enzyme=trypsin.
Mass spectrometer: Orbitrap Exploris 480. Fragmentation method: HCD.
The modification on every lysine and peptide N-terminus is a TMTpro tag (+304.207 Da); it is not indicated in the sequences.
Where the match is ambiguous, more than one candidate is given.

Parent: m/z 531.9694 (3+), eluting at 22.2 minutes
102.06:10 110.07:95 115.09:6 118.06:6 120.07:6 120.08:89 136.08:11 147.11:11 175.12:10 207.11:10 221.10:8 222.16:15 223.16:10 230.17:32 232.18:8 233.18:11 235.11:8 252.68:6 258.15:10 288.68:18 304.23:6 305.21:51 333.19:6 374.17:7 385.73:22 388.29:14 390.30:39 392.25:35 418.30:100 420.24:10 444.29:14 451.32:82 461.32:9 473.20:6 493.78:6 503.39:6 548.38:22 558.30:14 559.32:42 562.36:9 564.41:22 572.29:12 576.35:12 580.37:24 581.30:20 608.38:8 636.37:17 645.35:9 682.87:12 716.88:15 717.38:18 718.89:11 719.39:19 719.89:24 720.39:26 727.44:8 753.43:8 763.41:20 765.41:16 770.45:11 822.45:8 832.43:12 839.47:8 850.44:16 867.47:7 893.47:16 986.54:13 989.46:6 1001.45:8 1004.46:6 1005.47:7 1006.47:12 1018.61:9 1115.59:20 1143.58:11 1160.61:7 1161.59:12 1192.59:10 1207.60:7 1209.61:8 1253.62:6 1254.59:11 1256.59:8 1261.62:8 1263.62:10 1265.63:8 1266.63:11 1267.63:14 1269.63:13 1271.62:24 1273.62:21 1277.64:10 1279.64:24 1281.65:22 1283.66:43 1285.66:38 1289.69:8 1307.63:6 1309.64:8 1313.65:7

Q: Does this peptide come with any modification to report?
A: No, none.

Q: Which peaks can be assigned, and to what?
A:
imm. F 120.08
y1 451.32
intact tag 305.21
b2-NH3 559.32
y2 580.37
a7 1115.59
b4-NH3 763.41
b2^2 288.68
b5-NH3 850.44
y7-H2O^2 558.30
b2 576.35
b7^2 572.29
b7 1143.58
imm. E 102.06
b1 461.32
y2-H2O 562.36
y3 727.44
a5 839.47
b5 867.47

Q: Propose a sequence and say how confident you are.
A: RDFGSFEK, 99%

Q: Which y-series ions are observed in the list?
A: y1, y2 and y3.